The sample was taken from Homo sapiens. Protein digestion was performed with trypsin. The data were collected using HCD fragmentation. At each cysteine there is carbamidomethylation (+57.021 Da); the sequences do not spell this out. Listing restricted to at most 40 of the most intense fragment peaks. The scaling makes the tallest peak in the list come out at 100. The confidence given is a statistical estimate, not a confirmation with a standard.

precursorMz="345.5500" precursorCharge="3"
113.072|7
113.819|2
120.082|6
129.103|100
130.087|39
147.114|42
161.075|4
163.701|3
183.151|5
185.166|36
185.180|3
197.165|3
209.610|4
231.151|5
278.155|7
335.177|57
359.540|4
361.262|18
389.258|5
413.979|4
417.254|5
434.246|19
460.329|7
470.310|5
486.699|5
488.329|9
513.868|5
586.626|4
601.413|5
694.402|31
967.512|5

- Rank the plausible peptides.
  {"LVKFLVGMK": "high, 90%"}

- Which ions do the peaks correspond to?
  y1 at 147.114, y2 at 278.155, y3 at 335.177, y4 at 434.246, y6 at 694.402, b4 at 488.329, b5 at 601.413, y1-H2O at 129.103, y1-NH3 at 130.087, b4-H2O at 470.310, a2 at 185.166, a4 at 460.329, KFL internal at 389.258, FLVG internal at 417.254, F immonium at 120.082

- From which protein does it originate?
  Cell division cycle and apoptosis regulator protein 1 (CCAR1, Q8IX12), residues 484 to 492.

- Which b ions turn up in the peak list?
  b4 and b5.